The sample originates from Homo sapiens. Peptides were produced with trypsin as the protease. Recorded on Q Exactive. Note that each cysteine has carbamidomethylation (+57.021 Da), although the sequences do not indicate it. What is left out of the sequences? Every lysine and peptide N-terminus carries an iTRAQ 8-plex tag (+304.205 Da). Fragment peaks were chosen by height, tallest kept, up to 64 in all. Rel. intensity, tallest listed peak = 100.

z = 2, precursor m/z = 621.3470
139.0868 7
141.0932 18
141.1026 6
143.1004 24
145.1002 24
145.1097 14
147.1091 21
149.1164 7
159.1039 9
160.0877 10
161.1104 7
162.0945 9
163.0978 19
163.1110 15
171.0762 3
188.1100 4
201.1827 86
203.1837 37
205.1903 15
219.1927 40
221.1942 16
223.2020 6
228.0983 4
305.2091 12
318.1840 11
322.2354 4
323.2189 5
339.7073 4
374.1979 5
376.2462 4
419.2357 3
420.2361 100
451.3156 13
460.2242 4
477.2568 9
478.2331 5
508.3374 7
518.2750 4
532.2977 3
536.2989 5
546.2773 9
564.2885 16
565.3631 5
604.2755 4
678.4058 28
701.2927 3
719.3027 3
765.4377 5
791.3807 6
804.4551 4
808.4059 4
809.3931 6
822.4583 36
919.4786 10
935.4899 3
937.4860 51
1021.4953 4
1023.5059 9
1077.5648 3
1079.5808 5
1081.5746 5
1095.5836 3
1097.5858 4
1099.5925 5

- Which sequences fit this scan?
  DGSP(ox)GGK
ID confidence: fairly confident, 90%

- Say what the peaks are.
  y1+	451.3156
y2+	508.3374
y3+	565.3631
y4+	678.4058
y4++	339.7073
y5+	765.4377
y6+	822.4583
b1+	420.2361
b2+	477.2568
b3+	564.2885
b6+	791.3807
y6-H2O+	804.4551
b3-H2O+	546.2773
a3+	536.2989
internal P(ox)GG	228.0983
tag ion	305.2091